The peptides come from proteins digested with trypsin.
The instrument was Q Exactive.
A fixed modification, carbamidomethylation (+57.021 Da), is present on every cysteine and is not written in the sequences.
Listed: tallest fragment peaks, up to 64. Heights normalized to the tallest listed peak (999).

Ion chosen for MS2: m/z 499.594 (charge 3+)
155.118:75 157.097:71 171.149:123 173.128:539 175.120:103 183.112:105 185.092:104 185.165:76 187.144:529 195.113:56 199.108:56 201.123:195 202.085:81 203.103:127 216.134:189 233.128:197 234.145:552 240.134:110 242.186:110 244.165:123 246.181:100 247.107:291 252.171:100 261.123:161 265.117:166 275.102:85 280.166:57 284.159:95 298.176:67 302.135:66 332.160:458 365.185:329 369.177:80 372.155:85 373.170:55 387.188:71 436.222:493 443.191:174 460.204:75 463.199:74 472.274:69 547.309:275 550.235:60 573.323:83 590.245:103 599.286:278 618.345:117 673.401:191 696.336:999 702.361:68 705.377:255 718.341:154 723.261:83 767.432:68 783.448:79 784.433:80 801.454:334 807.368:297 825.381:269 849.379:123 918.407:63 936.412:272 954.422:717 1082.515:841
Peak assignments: 234.145 -> y2 | 365.185 -> y3 | 436.222 -> y4 | 599.286 -> y5 | 696.336 -> y6 | 825.381 -> y7 | 954.422 -> y8 | 1082.515 -> y9 | 201.123 -> b2 | 216.134 -> y2-H2O | 807.368 -> y7-H2O | 936.412 -> y8-H2O | 183.112 -> b2-H2O | 284.159 -> b3-H2O | 173.128 -> a2 | 185.092 -> internal TT-H2O | 203.103 -> internal TT | 233.128 -> internal PY-CO | 242.186 -> internal IK | 261.123 -> internal PY | 332.160 -> internal PYA | 369.177 -> internal KEE-H2O | 387.188 -> internal KEE | 463.199 -> internal PYAM | 472.274 -> internal TIKE | 550.235 -> internal PYAMS
Putative IDs: {"VTTIKEEPYAMSK": "almost certain"}
PTMs: none
Matched intensity: 62%
Backbone bonds with an ion: 9 of 12
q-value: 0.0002
Precursor neutral mass: 1495.760 Da